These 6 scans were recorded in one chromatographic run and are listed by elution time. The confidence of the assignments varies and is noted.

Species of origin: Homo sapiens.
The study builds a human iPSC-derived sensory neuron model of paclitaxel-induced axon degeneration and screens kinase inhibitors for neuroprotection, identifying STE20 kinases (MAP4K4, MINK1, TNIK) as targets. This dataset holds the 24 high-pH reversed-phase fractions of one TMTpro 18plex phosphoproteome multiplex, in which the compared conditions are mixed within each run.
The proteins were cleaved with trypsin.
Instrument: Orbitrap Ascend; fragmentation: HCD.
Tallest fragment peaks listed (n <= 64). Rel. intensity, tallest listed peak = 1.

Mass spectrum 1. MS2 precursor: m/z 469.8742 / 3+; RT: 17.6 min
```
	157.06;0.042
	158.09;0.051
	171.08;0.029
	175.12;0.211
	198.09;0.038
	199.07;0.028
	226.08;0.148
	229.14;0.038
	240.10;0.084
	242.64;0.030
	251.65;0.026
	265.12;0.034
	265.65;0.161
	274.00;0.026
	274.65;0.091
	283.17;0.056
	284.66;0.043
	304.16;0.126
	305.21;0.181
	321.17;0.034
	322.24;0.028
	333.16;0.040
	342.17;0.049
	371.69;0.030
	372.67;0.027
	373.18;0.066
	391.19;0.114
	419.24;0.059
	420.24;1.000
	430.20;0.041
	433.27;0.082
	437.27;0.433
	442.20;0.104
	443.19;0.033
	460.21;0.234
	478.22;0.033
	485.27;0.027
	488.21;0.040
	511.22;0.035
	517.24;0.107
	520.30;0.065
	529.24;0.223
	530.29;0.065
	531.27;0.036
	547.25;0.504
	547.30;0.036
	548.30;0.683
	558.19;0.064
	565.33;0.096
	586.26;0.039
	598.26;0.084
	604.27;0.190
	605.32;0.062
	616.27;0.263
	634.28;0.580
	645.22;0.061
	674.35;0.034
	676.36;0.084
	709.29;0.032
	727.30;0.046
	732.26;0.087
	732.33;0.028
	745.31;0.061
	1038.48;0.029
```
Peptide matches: {"[+304.2071]-DQQSSS[+79.9663]SER": "75%", "[+304.2071]-DQQSSSS[+79.9663]ER": "15%", "[+304.2071]-DQQSS[+79.9663]SSER": "5%"}
Ion assignments for the first candidate: 158.09 = y1-NH3, 175.12 = y1, 304.16 = y2, 305.21 = whole tag, 373.18 = y3-H2O, 391.19 = y3, 420.24 = b1, 460.21 = y4-H3PO4, 520.30 = a2, 530.29 = b2-H2O, 531.27 = b2-NH3, 547.25 = y5-H3PO4, 548.30 = b2, 558.19 = y4, 634.28 = y6-H3PO4, 645.22 = y5, 676.36 = b3, 732.26 = y6

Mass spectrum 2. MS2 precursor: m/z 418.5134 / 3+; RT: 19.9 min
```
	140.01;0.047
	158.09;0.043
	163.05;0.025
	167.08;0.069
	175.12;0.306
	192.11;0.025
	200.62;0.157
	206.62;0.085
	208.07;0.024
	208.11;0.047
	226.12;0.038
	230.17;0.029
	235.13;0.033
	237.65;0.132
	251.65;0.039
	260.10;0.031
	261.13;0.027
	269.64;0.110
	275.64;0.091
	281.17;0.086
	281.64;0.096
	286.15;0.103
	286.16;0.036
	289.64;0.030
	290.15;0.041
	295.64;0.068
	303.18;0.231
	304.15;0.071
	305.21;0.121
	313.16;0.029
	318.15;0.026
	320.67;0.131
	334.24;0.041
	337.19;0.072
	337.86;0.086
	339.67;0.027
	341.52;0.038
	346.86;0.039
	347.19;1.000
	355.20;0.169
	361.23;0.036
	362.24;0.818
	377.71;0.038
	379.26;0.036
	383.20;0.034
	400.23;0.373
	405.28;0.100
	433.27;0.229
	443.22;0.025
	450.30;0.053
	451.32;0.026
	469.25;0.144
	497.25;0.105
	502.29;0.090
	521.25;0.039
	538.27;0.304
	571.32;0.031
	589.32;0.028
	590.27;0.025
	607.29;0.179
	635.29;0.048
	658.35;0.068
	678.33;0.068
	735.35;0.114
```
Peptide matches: {"[+304.2071]-GAS[+79.9663]SS[+79.9663]PQR": "85%", "[+304.2071]-GASS[+79.9663]S[+79.9663]PQR": "15%"}
Calculated monoisotopic mass: 1252.5175 Da
Bond coverage: 5 of 7
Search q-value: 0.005
Ion assignments for the first candidate: 158.09 = y1-NH3, 175.12 = y1, 192.11 = y3-NH3^2+, 200.62 = y3^2+, 235.13 = y4-H3PO4^2+, 286.15 = y2-NH3, 303.18 = y2, 305.21 = whole tag, 334.24 = a1, 362.24 = b1, 383.20 = y3-NH3, 400.23 = y3, 405.28 = a2, 433.27 = b2, 469.25 = y4-H3PO4, 502.29 = b3-H3PO4, 589.32 = b4-H3PO4

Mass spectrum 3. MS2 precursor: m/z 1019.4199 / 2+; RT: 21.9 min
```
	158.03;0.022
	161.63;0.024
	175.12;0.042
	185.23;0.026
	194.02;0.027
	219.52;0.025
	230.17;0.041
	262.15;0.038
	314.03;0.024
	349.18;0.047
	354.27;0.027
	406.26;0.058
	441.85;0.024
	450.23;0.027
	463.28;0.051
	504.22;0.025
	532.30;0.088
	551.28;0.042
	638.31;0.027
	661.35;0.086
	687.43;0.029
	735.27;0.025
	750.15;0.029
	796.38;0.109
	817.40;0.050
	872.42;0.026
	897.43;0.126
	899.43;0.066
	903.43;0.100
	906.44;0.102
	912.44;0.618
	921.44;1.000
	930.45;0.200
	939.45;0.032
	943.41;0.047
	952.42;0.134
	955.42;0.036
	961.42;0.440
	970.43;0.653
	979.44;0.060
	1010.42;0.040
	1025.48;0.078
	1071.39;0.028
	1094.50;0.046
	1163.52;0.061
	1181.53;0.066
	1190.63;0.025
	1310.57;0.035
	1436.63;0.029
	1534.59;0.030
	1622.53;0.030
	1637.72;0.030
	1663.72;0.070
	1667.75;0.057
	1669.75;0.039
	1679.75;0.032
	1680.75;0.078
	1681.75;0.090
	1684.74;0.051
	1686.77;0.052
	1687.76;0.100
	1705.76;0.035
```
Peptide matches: {"[+304.2071]-TGS[+79.9663]ESS[+79.9663]QTGTSTTSSR": "85%", "[+304.2071]-TGS[+79.9663]ES[+79.9663]SQTGTSTTSSR": "15%"}
Calculated monoisotopic mass: 2036.8261 Da
Bond coverage: 11 of 15
Ion assignments for the first candidate: 175.12 = y1, 262.15 = y2, 349.18 = y3, 406.26 = b1, 450.23 = y4, 463.28 = b2, 532.30 = b3-H3PO4, 551.28 = y5, 638.31 = y6, 661.35 = b4-H3PO4, 796.38 = y8, 897.43 = y9, 970.43 = precursor-H3PO4^2+, 1010.42 = precursor-H2O^2+, 1025.48 = y10, 1094.50 = y11-H3PO4, 1181.53 = y12-H3PO4, 1310.57 = y13-H3PO4, 1534.59 = y15-H3PO4

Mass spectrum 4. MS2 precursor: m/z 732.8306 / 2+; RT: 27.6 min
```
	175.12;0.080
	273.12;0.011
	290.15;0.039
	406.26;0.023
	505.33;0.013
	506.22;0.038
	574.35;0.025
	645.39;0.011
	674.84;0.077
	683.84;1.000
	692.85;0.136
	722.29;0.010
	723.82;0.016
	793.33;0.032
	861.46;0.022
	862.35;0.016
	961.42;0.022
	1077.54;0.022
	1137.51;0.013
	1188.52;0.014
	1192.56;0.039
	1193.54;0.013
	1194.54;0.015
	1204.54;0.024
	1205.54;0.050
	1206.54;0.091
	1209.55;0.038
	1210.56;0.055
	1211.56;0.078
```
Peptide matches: {"[+304.2071]-TVS[+79.9663]ASESEDR": "99%"}
Calculated monoisotopic mass: 1463.6466 Da
Bond coverage: 7 of 9
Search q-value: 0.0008
Ion assignments: 175.12 = y1, 273.12 = y2-NH3, 290.15 = y2, 406.26 = b1, 505.33 = b2, 506.22 = y4, 574.35 = b3-H3PO4, 645.39 = b4-H3PO4, 683.84 = precursor-H3PO4^2+, 722.29 = y6, 723.82 = precursor-H2O^2+, 793.33 = y7, 861.46 = b6-H3PO4, 862.35 = y8-H3PO4, 961.42 = y9-H3PO4, 1077.54 = b8-H3PO4, 1192.56 = b9-H3PO4

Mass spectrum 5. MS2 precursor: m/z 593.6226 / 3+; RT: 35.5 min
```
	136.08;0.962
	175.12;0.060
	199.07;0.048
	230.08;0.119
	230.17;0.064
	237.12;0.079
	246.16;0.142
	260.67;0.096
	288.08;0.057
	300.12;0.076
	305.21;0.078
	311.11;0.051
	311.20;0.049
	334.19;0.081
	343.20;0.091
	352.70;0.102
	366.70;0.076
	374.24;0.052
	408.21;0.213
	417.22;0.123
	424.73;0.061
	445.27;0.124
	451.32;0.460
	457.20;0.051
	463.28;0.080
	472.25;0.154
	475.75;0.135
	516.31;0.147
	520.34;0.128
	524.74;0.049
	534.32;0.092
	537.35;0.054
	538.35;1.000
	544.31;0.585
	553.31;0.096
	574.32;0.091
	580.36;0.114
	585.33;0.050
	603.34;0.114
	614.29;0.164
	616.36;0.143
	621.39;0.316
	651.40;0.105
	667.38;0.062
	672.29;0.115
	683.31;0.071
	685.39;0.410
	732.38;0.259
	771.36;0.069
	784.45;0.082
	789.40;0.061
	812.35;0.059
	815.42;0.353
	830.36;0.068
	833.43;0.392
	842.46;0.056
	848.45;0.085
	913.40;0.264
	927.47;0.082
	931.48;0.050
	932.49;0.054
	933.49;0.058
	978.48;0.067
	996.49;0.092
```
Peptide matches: {"[+304.2071]-S[+79.9663]AASETYM[+15.9949]SK[+304.2071]": "99%"}
Calculated monoisotopic mass: 1777.8455 Da
Bond coverage: 6 of 9
Ion assignments: 136.08 = imm Y, 260.67 = y2-H2O^2+, 305.21 = whole tag, 311.11 = YM[+15.9949] internal, 311.20 = y3-CH4SO^2+, 334.19 = y3-H2O^2+, 343.20 = y3^2+, 424.73 = y4^2+, 445.27 = b2-H3PO4, 451.32 = y1, 516.31 = b3-H3PO4, 520.34 = y2-H2O, 538.35 = y2, 603.34 = b4-H3PO4, 614.29 = b3, 621.39 = y3-CH4SO, 667.38 = y3-H2O, 683.31 = b4-H2O, 685.39 = y3, 732.38 = b5-H3PO4, 784.45 = y4-CH4SO, 812.35 = b5-H2O, 830.36 = b5, 833.43 = b6-H3PO4, 848.45 = y4, 913.40 = b6-H2O, 931.48 = y5-H2O, 932.49 = y5-H2O isotope, 933.49 = y5-H2O 2nd isotope, 996.49 = b7-H3PO4

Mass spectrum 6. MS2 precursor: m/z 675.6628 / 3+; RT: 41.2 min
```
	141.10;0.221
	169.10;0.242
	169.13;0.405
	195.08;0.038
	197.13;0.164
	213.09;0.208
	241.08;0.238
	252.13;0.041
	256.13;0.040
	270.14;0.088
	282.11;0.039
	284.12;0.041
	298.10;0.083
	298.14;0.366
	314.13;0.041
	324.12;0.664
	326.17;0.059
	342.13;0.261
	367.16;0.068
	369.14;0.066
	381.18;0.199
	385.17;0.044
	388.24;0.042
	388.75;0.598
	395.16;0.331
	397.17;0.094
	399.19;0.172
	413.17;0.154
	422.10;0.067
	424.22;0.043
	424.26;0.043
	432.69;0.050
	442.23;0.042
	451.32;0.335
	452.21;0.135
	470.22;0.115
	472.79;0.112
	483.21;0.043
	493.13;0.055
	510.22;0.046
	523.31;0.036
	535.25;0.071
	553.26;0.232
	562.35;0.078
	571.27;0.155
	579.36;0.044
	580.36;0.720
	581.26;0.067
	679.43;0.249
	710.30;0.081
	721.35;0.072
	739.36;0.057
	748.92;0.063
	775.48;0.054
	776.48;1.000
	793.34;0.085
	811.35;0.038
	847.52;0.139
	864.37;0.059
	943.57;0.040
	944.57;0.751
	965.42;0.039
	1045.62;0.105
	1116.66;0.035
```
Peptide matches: {"[+42.0106]-S[+79.9663]ETAPAETATPAPVEK[+304.2071]": "95%", "[+42.0106]-SET[+79.9663]APAETATPAPVEK[+304.2071]": "5%"}
Calculated monoisotopic mass: 2023.9676 Da
Bond coverage: 8 of 15
Ion assignments for the first candidate: 141.10 = AP-CO internal, 169.10 = AP internal, 169.13 = PV-CO internal, 197.13 = PV internal, 241.08 = b2-H3PO4, 252.13 = TAP-H2O internal, 270.14 = TAP internal, 298.14 = PAE internal, 326.17 = PVE internal, 342.13 = b3-H3PO4, 388.75 = y4^2+, 399.19 = ETAP internal, 413.17 = b4-H3PO4, 422.10 = b3-H2O, 424.26 = y5^2+, 451.32 = y1, 470.22 = PAETA internal, 472.79 = y6^2+, 493.13 = b4-H2O, 510.22 = b5-H3PO4, 523.31 = y7^2+, 562.35 = y2-H2O, 571.27 = PAETAT internal, 580.36 = y2, 581.26 = b6-H3PO4, 679.43 = y3, 710.30 = b7-H3PO4, 748.92 = y12-H2O^2+, 776.48 = y4, 811.35 = b8-H3PO4, 847.52 = y5, 944.57 = y6, 1045.62 = y7, 1116.66 = y8